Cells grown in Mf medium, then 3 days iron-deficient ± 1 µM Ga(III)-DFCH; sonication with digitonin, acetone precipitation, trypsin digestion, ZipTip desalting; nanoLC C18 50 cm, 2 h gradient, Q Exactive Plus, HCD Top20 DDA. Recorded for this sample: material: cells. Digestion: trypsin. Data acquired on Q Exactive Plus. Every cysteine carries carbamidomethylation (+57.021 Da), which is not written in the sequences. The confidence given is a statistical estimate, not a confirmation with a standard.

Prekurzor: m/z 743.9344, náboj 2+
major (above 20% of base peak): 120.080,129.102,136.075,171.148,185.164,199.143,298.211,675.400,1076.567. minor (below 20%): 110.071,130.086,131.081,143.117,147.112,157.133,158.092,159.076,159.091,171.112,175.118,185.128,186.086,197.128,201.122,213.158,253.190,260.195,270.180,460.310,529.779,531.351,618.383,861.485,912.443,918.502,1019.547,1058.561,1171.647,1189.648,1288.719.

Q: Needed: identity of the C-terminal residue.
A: Lysine [K].

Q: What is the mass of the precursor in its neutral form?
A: It comes to 1485.854 Da, via (m/z − 1.00728) × 2.

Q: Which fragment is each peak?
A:
mz,ion
129.102,y1-H2O
130.086,y1-NH3
131.081,GT-CO internal
143.117,LG-CO internal
147.112,y1
159.076,GT internal
159.091,Imm-W
171.112,LG internal
171.148,a2
185.164,VL-CO internal
199.143,b2
201.122,SL internal
213.158,VL internal
260.195,y2
270.180,VLG internal
298.211,b3
460.310,y4
529.779,y11-H2O^2+
531.351,y5
618.383,y6
675.400,y7
861.485,y8
918.502,y9
1019.547,y10
1058.561,y11-H2O
1076.567,y11
1171.647,y12-H2O
1189.648,y12
1288.719,y13

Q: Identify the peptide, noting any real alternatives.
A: VVVLGTGWGSASLLK (confidence 99%)

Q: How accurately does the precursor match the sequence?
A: Referenced to the computed m/z of 743.9350, the error is -0.9 ppm.

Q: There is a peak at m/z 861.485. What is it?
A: The signal at m/z 861.485 corresponds to y8, namely the last 8 residues (WGSASLLK), charge 1+.